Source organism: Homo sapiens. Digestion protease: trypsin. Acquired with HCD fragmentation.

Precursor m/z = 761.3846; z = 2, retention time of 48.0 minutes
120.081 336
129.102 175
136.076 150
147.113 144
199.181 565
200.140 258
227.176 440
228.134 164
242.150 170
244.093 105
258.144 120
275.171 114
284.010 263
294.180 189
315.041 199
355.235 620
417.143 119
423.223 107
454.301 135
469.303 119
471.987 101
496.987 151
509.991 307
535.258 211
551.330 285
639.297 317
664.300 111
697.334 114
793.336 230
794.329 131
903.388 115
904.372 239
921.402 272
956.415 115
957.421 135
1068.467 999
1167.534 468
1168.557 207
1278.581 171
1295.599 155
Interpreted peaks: 147.113 [y1], 535.258 [y4], 664.300 [y5], 793.336 [y6], 921.402 [y7], 1068.467 [y8], 1167.534 [y9], 1295.599 [y10], 227.176 [b2], 355.235 [b3], 454.301 [b4], 129.102 [y1-H2O], 258.144 [y2-H2O], 903.388 [y7-H2O], 904.372 [y7-NH3], 1278.581 [y10-NH3], 639.297 [y10-H2O^2], 199.181 [a2], 200.140 [QV-CO internal], 228.134 [QV internal], 242.150 [LQ internal], 120.081 [immonium F]
Interpretation: LLQVFQEEC[Carbamidomethyl]VQ[Deamidated]K
Posterior probability: 0.99
PTMs: carbamidomethylation on C9 and deamidation on Q11
Formula: C67H108N16O22S
Precursor error: +0.1 ppm
Matched intensity: 69%
Protein: Inhibitor of nuclear factor kappa-B kinase subunit epsilon (IKBKE, Q14164)
Position in protein: 588-599
Species: Homo sapiens
Observed mass: 1520.755 Da
Stretches of unproven order: C9-Q11